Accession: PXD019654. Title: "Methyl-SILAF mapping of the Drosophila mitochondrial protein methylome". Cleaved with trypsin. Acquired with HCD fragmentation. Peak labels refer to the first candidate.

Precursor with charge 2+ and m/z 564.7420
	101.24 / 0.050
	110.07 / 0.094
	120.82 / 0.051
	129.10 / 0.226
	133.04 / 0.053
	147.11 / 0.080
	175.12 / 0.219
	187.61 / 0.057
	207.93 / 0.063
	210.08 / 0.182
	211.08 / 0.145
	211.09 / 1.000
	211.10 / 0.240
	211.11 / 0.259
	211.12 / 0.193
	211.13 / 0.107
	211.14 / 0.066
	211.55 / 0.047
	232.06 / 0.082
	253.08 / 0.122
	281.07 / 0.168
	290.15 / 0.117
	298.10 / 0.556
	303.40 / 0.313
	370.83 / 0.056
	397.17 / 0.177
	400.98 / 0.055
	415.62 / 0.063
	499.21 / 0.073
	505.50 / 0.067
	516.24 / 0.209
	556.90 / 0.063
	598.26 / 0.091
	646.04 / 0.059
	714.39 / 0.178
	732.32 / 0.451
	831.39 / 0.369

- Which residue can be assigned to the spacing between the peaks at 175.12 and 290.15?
  Gap: 115.03 | Match: aspartate (D) | Residue mass: 115.03

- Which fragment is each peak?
  175.12 is y1, 290.15 is y2, 516.24 is y4, 732.32 is y6, 831.39 is y7, 298.10 is b2, 397.17 is b3, 499.21 is y4-NH3, 133.04 is a1, 110.07 is Imm-H

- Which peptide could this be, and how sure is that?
  C[Carbamidomethyl]HVSEPEDR - 99%